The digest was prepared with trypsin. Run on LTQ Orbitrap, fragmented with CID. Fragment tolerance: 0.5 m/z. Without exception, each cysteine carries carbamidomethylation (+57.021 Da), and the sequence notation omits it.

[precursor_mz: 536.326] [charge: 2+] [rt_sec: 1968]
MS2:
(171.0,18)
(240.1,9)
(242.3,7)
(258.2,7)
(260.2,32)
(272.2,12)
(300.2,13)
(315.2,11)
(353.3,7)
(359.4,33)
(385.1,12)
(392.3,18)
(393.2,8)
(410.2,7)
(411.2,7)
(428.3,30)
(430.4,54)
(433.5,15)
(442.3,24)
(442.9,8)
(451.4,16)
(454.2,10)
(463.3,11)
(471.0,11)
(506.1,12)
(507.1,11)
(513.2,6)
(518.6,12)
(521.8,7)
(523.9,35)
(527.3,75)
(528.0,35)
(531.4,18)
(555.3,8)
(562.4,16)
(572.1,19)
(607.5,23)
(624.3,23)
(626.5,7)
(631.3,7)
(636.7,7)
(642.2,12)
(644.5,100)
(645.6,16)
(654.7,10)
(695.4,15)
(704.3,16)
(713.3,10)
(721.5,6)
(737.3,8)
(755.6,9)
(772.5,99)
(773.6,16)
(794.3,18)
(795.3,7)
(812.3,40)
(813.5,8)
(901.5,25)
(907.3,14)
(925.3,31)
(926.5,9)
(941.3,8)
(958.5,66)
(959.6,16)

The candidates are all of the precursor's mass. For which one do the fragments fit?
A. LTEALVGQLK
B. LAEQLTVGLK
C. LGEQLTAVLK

C, which is LGEQLTAVLK. Matching b and y ions: 5 for A, 7 for B and 16 for C.

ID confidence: almost certain, 99%
Ion assignments:
260.2: y2
359.4: y3
430.4: y4
531.4: y5
644.5: y6
772.5: y7
901.5: y8
451.4: y8²⁺
958.5: y9
171.0: b2
300.2: b3
428.3: b4
642.2: b6
713.3: b7
812.3: b8
925.3: b9
242.3: y2-H2O
626.5: y6-H2O
410.2: b4-H2O
411.2: b4-NH3
624.3: b6-H2O
695.4: b7-H2O
272.2: a3
527.3: p-H2O²⁺
645.6: y6 M+1
773.6: y7 M+1
813.5: b8 M+1
926.5: b9 M+1
959.6: y9 M+1